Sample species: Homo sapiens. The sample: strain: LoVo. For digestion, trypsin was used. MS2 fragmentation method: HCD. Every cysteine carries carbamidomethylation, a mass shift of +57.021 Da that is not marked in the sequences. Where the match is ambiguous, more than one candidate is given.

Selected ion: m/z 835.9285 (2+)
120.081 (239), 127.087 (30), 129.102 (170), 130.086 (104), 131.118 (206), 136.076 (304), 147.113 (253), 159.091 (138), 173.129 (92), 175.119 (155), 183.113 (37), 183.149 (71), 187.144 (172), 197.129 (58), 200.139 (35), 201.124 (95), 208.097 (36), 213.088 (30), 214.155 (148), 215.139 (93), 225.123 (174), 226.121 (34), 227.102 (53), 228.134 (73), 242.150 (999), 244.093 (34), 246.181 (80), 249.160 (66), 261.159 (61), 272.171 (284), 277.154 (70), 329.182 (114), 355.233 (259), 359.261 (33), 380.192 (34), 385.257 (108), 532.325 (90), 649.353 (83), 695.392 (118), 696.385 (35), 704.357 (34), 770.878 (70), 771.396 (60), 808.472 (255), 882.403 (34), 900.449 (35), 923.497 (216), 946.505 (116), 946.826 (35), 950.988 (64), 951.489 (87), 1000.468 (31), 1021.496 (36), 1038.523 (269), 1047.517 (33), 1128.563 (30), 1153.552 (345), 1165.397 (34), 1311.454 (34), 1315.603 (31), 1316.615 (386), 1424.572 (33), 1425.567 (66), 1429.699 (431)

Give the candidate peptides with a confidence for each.
IQLYDN[Deamidated]DIYFIPR (confidence 0.99)

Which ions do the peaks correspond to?
imm. F 120.081
imm. Y 136.076
y1 175.119
a2 214.155
b2-NH3 225.123
b2 242.150
internal-LY-CO 249.160
internal-FI 261.159
y2 272.171
internal-LY 277.154
b3 355.233
y3 385.257
y4 532.325
y5 695.392
y6 808.472
y7 923.497
y8-NH3 1021.496
y8 1038.523
y9 1153.552
y10 1316.615
y11 1429.699

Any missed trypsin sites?
No missed sites.

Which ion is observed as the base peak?
The m/z 242.150 peak is b2, meaning the first 2 residues (IQ), charge 1+.

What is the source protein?
Lysine-specific demethylase RSBN1L (RSBN1L, Q6PCB5), residues 657 to 669.

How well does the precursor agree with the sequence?
The calculated m/z equals 835.9249; accordingly, the error equals +4.4 ppm.